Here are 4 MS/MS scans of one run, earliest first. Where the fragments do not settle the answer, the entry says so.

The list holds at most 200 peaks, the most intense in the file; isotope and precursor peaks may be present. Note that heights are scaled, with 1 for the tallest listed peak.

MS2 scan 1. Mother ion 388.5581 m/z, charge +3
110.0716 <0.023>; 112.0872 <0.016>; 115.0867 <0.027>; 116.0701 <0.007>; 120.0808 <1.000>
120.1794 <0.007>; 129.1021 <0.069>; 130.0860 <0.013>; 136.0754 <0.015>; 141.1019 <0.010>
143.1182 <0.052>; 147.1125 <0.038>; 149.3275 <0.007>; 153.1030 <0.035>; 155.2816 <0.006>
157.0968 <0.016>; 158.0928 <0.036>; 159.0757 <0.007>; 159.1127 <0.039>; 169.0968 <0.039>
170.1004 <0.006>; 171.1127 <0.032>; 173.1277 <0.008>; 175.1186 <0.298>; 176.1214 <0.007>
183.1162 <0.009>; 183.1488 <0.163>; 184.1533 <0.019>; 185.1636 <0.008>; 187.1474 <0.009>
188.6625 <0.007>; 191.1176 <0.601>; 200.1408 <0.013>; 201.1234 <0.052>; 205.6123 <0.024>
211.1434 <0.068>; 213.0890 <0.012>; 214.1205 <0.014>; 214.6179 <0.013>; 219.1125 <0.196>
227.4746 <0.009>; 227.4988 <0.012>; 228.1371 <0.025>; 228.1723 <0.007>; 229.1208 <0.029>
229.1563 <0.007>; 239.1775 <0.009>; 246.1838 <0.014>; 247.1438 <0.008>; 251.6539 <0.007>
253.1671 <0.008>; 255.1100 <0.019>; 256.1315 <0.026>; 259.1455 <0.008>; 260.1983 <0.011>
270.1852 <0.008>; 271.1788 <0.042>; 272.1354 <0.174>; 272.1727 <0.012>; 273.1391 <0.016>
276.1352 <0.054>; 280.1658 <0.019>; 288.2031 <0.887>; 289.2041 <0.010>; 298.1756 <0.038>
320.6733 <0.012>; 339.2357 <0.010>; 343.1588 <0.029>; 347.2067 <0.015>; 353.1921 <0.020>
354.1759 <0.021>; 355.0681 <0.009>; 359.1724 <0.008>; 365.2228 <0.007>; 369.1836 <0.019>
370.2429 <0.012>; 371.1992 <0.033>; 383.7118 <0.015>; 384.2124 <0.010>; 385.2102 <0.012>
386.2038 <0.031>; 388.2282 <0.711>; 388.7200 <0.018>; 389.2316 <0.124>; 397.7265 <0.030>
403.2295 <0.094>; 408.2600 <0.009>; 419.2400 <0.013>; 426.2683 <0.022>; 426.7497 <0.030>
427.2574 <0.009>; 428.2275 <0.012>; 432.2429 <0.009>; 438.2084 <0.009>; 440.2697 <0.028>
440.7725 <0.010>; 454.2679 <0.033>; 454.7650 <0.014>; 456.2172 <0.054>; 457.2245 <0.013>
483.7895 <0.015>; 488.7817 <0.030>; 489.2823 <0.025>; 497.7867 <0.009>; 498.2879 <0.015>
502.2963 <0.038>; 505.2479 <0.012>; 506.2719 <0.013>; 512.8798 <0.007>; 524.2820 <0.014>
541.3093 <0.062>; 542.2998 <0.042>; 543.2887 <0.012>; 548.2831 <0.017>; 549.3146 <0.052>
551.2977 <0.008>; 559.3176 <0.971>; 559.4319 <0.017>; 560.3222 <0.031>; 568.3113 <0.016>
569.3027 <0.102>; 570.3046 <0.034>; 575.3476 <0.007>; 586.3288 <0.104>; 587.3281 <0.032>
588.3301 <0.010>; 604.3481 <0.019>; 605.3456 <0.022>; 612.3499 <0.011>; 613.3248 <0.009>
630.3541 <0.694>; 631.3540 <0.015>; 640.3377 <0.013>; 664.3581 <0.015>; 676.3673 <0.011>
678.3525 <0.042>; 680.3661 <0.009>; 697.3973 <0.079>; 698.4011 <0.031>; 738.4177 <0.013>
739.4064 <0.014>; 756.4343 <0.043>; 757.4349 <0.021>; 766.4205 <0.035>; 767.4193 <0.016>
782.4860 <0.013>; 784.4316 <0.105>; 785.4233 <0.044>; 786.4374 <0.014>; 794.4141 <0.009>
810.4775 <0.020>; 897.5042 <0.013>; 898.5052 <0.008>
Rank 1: [Delta:H(2)C(2)]-AAPVPPVFSPR
Chance of being right: 30%
Ion assignments:
175.1186  y1
272.1727  y2
506.2719  y4
605.3456  y5
498.2879  y9 2+
169.0968  b2
365.2228  b4
559.3176  b6
158.0928  y1-NH3
347.2067  b4-H2O
541.3093  b6-H2O
141.1019  a2
112.0872  imm R-NH3
120.0808  imm F
170.1004  b2 isotope
176.1214  y1 isotope
560.3222  b6 isotope

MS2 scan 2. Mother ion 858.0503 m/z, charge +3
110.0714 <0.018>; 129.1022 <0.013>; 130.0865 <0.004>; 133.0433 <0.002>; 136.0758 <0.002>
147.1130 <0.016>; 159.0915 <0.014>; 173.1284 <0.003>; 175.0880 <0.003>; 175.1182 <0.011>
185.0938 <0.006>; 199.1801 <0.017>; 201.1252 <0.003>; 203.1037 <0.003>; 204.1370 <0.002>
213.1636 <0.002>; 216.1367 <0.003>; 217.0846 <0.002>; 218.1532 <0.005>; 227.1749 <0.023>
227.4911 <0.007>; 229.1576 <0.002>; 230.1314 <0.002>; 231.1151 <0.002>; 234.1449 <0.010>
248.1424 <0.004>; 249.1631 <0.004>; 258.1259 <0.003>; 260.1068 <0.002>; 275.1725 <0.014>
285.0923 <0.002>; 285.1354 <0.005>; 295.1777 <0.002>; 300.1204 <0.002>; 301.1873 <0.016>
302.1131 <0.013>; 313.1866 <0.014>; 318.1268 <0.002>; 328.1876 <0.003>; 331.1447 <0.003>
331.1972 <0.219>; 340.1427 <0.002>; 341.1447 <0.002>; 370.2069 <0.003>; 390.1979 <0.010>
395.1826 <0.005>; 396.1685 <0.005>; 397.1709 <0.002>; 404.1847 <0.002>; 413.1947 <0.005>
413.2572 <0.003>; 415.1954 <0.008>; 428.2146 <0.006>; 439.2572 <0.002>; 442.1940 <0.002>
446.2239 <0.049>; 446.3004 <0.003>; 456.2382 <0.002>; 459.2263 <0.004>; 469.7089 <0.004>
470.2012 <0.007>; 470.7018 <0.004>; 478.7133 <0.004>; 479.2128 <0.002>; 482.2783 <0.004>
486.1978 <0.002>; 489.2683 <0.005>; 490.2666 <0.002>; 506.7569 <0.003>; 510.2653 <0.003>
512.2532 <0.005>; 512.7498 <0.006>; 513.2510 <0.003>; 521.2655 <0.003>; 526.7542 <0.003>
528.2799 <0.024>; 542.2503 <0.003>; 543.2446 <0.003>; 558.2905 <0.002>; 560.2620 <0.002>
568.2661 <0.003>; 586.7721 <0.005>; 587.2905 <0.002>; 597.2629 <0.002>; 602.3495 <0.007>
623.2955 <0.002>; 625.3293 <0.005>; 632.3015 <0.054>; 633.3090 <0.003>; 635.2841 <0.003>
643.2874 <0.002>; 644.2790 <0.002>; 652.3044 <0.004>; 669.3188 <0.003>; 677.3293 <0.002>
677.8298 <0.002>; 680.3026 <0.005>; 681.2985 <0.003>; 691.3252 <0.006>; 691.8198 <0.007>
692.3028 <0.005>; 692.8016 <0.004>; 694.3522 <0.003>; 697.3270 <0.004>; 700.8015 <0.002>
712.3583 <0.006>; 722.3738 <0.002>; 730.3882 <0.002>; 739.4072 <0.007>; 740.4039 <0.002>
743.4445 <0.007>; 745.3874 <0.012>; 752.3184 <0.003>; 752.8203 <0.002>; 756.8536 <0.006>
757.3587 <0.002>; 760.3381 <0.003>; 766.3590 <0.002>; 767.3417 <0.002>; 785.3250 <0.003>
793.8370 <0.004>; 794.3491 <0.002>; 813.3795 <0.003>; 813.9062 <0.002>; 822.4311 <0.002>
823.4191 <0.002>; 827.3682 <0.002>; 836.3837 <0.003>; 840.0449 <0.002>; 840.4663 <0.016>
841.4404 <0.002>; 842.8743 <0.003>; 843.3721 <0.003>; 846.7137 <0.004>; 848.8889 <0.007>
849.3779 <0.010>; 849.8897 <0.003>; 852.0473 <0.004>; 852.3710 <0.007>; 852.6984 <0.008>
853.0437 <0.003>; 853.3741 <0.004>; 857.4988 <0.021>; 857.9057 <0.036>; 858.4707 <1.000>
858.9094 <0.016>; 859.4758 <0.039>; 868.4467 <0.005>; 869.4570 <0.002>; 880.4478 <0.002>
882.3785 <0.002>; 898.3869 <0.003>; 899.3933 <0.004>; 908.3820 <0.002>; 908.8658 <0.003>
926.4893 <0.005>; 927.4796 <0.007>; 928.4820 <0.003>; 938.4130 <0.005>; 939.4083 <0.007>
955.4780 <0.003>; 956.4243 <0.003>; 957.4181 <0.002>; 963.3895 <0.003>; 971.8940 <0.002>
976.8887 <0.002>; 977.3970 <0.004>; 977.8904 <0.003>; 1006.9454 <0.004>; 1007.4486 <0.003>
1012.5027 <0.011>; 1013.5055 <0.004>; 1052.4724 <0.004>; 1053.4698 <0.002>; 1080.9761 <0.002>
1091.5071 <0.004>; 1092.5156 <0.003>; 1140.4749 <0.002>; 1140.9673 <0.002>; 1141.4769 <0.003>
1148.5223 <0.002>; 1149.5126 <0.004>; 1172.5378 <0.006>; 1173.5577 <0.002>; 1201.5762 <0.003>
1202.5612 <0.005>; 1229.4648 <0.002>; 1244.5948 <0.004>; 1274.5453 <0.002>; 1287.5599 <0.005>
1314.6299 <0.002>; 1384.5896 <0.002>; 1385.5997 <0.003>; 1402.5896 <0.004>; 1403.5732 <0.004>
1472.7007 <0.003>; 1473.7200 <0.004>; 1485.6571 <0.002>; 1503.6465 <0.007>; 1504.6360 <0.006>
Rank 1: QFHFHW[Oxidation]GITDDC[Carbamidomethyl]GSEHLVDGAK
Chance of being right: 90%
Elemental formula: C113H158N32O36S
Residues whose order the peaks leave open: Q1-H3
Ion assignments:
147.1130  y1
218.1532  y2
275.1725  y3
390.1979  y4
489.2683  y5
602.3495  y6
739.4072  y7
370.2069  y7 2+
868.4467  y8
955.4780  y9
1012.5027  y10
506.7569  y10 2+
1172.5378  y11
586.7721  y11 2+
1287.5599  y12
644.2790  y12 2+
1402.5896  y13
1503.6465  y14
752.3184  y14 2+
938.4130  y17 2+
1006.9454  y18 2+
413.1947  b3
560.2620  b4
697.3270  b5
899.3933  b6
956.4243  b7
478.7133  b7 2+
643.2874  b10 2+
700.8015  b11 2+
129.1022  y1-H2O
130.0865  y1-NH3
201.1252  y2-NH3
722.3738  y7-NH3
635.2841  y12-H2O 2+
1384.5896  y13-H2O
258.1259  b2-H2O
395.1826  b3-H2O
396.1685  b3-NH3
542.2503  b4-H2O
543.2446  b4-NH3
680.3026  b5-NH3
882.3785  b6-NH3
469.7089  b7-H2O 2+
470.2012  b7-NH3 2+
1052.4724  b8-NH3
692.3028  b11-NH3 2+
908.8658  b15-NH3 2+
976.8887  b16-H2O 2+
977.3970  b16-NH3 2+
1140.4749  b19-H2O 2+
248.1424  a2
852.0473  precursor-H2O 3+
852.3710  precursor-NH3 3+
328.1876  int LVD
110.0714  imm H
133.0433  imm C(cam)
159.0915  imm W
397.1709  b3-NH3 isotope
470.7018  b7-NH3 2+ isotope
479.2128  b7 2+ isotope
692.8016  b11-NH3 2+ isotope
740.4039  y7 isotope
752.8203  y14 2+ isotope
852.6984  precursor-NH3 3+ isotope
869.4570  y8 isotope
977.8904  b16-NH3 2+ isotope
1007.4486  y18 2+ isotope
1013.5055  y10 isotope
1053.4698  b8-NH3 isotope
1140.9673  b19-H2O 2+ isotope
1141.4769  b19-H2O 2+ 2nd isotope
1385.5997  y13-H2O isotope

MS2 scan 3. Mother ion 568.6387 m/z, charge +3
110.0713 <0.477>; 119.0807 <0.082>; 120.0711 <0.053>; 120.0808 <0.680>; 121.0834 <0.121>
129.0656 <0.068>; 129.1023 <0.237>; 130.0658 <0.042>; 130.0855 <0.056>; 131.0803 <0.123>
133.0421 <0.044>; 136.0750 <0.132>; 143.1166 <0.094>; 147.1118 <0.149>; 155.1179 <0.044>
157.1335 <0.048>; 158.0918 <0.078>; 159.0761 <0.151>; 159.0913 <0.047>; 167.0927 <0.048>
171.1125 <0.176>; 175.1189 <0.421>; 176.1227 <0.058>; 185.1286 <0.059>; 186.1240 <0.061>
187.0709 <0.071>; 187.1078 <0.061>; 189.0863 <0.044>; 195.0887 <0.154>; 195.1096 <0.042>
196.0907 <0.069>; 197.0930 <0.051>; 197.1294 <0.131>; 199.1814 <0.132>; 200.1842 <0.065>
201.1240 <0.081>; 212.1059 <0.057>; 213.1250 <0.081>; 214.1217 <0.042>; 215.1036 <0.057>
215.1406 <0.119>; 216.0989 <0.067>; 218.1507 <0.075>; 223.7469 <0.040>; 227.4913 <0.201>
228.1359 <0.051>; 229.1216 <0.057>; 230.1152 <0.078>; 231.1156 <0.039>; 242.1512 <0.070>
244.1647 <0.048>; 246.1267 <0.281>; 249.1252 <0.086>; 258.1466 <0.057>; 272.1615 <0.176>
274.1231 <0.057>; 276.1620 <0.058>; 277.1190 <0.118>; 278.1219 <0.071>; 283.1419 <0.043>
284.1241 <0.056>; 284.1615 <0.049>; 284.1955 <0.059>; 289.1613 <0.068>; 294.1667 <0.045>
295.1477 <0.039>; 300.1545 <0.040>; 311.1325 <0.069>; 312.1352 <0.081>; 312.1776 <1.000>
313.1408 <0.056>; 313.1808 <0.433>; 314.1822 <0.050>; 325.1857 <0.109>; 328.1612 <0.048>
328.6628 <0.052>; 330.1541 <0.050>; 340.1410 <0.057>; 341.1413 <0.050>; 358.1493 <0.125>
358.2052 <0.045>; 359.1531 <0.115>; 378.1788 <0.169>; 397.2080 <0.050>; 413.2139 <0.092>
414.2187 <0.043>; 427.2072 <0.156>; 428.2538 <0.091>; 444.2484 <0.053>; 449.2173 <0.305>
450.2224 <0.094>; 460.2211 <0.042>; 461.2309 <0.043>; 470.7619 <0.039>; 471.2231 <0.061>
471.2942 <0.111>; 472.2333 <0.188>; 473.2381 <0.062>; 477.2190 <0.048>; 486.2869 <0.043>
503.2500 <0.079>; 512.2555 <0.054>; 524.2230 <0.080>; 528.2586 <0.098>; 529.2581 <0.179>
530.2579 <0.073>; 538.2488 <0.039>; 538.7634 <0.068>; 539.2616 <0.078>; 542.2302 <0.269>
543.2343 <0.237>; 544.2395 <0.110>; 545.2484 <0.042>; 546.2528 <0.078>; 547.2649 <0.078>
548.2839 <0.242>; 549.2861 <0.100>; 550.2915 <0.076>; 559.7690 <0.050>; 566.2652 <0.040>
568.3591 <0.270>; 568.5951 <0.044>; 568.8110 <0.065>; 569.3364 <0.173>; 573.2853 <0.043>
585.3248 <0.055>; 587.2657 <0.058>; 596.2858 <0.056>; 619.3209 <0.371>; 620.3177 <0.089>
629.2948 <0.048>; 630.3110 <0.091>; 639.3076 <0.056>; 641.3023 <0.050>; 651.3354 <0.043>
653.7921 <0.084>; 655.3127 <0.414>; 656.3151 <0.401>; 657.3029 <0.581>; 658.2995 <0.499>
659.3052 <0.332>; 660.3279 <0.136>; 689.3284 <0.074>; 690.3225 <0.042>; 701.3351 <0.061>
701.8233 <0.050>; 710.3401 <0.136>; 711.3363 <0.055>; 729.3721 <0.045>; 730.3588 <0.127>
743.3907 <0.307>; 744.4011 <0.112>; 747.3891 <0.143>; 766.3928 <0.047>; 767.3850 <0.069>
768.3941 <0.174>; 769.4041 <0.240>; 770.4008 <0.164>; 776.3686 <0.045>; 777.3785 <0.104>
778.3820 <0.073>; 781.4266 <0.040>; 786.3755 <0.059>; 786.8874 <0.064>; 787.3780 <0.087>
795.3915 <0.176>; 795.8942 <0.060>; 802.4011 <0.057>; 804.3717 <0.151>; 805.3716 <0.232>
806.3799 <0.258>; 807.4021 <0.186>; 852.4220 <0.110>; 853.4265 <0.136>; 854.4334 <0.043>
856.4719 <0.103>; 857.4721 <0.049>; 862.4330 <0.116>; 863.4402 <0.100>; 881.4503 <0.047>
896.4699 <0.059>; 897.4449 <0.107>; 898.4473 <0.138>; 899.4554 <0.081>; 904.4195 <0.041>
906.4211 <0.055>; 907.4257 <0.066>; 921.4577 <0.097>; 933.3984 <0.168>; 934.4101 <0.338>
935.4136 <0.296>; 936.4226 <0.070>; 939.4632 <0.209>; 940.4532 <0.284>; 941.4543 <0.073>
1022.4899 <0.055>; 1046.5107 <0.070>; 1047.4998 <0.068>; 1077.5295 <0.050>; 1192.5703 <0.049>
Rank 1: SALLKDDITQAVAC[Carbamidomethyl]AK
Chance of being right: 99%
Elemental formula: C72H126N20O25S
Residues whose order the peaks leave open: S1-A2
Ion assignments:
147.1118  y1
218.1507  y2
378.1788  y3
449.2173  y4
548.2839  y5
619.3209  y6
747.3891  y7
538.7634  y10 2+
596.2858  y11 2+
660.3279  y12 2+
159.0761  b2
272.1615  b3
743.3907  b7
856.4719  b8
129.1023  y1-H2O
130.0855  y1-NH3
201.1240  y2-NH3
730.3588  y7-NH3
651.3354  y12-H2O 2+
131.0803  a2
244.1647  a3
133.0421  imm C(cam)
450.2224  y4 isotope
539.2616  y10 2+ isotope
549.2861  y5 isotope
550.2915  y5 2nd isotope
857.4721  b8 isotope

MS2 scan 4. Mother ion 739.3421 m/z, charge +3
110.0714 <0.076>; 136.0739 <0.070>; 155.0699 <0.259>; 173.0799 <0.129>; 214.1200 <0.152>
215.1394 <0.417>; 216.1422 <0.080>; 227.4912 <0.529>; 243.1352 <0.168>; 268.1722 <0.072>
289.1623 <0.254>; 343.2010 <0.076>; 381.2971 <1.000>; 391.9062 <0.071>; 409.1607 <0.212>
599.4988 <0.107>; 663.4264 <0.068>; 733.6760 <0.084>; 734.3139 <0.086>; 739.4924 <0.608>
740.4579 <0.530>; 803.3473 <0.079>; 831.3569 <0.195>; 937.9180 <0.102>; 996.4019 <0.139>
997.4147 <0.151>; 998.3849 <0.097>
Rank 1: unidentified

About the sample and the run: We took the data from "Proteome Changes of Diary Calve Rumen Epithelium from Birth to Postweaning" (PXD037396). Sample: Bos taurus. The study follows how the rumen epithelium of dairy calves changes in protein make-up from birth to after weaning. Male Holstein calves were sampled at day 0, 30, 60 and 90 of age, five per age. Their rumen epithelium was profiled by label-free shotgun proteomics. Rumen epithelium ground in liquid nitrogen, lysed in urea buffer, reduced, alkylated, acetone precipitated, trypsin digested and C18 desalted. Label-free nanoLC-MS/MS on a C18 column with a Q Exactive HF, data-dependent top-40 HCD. Recorded for this sample: strain: Holstein; material: rumen epithelium. Digested with trypsin. The mass spectrometer used was Q Exactive HF, with HCD as the fragmentation method.